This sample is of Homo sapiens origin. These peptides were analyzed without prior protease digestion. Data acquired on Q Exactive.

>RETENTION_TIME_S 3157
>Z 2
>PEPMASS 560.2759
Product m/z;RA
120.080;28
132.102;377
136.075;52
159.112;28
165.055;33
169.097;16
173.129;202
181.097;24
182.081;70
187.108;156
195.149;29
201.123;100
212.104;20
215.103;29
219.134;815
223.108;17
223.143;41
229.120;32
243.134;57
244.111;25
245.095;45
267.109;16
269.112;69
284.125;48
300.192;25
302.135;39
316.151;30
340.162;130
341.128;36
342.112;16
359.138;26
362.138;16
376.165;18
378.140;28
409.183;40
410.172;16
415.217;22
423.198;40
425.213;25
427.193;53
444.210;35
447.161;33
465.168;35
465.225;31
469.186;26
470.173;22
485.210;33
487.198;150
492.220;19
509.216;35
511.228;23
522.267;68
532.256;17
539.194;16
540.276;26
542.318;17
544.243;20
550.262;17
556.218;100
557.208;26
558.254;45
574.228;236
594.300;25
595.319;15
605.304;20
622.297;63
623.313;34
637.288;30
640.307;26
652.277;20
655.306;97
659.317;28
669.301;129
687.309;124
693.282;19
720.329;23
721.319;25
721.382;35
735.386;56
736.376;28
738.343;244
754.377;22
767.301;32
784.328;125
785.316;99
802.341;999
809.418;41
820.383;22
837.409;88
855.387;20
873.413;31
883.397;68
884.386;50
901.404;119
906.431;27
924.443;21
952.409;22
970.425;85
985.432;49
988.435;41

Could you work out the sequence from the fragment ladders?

Charge 2+ and m/z 560.2759 put the neutral mass of the precursor at 1118.537 Da.

The b-ion series, read from the N-terminus, with a start of 1.007 (one proton):
b2 245.095: +244.088 = perhaps D + E, or M(+15.99) + P (order unknown)
b3 359.138: +114.043 = N
b4 487.198: +128.060 = Q
b5 574.228: +87.030 = S
b6 687.309: +113.081 = L/I
b7 802.341: +115.032 = D
b8 901.404: +99.063 = V
b9 988.435: +87.031 = S
Difference between MH+ less water and the last b ion: 113.10 = L/I

What the steps support is {244.088}NQSLDVSL; they leave the rest open. Any L could be I.

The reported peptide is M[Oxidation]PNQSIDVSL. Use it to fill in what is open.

244.088 Da is M[Oxidation]P, whose residues add up to 244.088.
The whole peptide comes to 1118.528 Da, against 1118.537 measured.

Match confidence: 99%
Marked peaks: y1 +L 132.10, y2 +S 219.13, b2 +M[Oxidation]P 245.10, b3 +N 359.14, b4 +Q 487.20, b5 +S 574.23, b6 +I 687.31, b7 +D 802.34, b8 +V 901.40, b9 +S 988.44, y2-H2O 201.12, y3-H2O 300.19, y4-H2O 415.22, b2-CH4SO 181.10, b3-H2O 341.13, b3-NH3 342.11, b4-CH4SO 423.20, b4-H2O 469.19, b4-NH3 470.17, b5-H2O 556.22, b6-CH4SO 623.31, b6-H2O 669.30, b7-CH4SO 738.34, b7-H2O 784.33, b7-NH3 785.32, b8-CH4SO 837.41, b8-H2O 883.40, b8-NH3 884.39, b9-CH4SO 924.44, b9-H2O 970.43, a6 659.32, a8 873.41, internal VS-CO 159.11, internal VS-H2O 169.10, internal VS 187.11, internal PN 212.10, internal DV 215.10, internal ID 229.12, internal DVS-H2O 284.13, internal DVS 302.14, internal SID 316.15, internal PNQ 340.16, internal PNQS 427.19, internal QSID 444.21, internal PNQSI 540.28, internal PNQSID 655.31